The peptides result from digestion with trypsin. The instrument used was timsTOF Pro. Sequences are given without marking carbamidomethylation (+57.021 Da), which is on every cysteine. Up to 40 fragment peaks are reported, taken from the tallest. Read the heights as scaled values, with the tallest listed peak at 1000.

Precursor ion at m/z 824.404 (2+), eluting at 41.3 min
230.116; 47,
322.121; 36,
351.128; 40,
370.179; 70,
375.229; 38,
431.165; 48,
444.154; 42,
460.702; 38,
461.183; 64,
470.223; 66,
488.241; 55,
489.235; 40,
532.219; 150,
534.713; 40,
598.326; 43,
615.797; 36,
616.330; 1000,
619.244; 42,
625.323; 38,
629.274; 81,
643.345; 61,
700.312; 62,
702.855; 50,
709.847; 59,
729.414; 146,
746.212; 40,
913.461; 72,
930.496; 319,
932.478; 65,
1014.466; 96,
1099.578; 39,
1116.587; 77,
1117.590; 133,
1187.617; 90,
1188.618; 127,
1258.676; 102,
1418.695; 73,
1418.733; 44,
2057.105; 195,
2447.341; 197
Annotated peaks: 375.23 y3; 616.33 y6; 729.41 y7; 930.50 y9; 1116.59 y11; 1187.62 y12; 1258.68 y13; 1418.70 y14; 709.85 y14^2; 230.12 b2; 461.18 b4; 532.22 b5; 619.24 b6; 598.33 y6-H2O; 913.46 y9-NH3; 1099.58 y11-NH3; 444.15 b4-NH3; 700.31 b7-H2O; 1014.47 b10-H2O; 470.22 int. PGSID; 1188.62 y12 isotope
First choice: TQCAASVNSLPGSIDK
Assignment confidence: 99%
Modified residues: only the fixed ones
Elemental formula: C67H114N20O26S
Calculated mass: 1646.7934 Da
Backbone bonds with an ion: 9 of 15
Observed mass: 1646.793 Da
Stretches of unproven order: T1-Q2, N8-S9, P11-S13, I14-K16